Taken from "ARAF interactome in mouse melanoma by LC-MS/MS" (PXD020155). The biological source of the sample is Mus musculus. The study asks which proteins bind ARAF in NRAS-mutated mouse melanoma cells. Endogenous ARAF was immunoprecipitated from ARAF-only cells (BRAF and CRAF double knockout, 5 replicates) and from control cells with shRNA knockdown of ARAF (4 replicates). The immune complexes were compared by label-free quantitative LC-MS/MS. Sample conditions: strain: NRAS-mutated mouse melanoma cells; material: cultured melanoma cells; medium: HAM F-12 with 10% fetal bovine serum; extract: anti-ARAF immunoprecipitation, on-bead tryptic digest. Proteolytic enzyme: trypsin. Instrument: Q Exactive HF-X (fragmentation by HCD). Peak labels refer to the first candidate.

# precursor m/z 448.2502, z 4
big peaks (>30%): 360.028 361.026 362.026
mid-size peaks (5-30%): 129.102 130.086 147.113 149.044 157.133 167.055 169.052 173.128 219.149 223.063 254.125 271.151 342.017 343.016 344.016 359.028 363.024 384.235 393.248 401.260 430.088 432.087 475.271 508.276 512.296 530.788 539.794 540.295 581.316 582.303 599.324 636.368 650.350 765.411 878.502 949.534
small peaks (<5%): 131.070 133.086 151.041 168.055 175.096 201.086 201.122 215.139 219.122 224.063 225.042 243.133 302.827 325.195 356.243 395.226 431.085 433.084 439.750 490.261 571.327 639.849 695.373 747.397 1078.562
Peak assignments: 147.113 -> y1, 393.248 -> y3, 508.276 -> y4, 636.368 -> y5, 765.411 -> y6, 878.502 -> y7, 439.750 -> y7++, 949.534 -> y8, 475.271 -> y8++, 1078.562 -> y9, 539.794 -> y9++, 639.849 -> y11++, 271.151 -> b2, 384.235 -> b3, 512.296 -> b4, 599.324 -> b5, 129.102 -> y1-H2O, 130.086 -> y1-NH3, 490.261 -> y4-H2O, 747.397 -> y6-H2O, 530.788 -> y9-H2O++, 254.125 -> b2-NH3, 581.316 -> b5-H2O, 582.303 -> b5-NH3, 695.373 -> b6-NH3, 356.243 -> a3, 571.327 -> a5, 540.295 -> y9++ iso1
Putative peptide: NRLQSLEAIEKDFVK, very strong
Modified residues: none
Formula: C79H132N22O25
Calculated mass: 1788.9734 Da
Mass error: -1.0 ppm
Bonds covered: 12 of 14
Source protein: Filamin A-interacting protein 1-like (Filip1l, Q6P6L0)
Position in protein: 588-602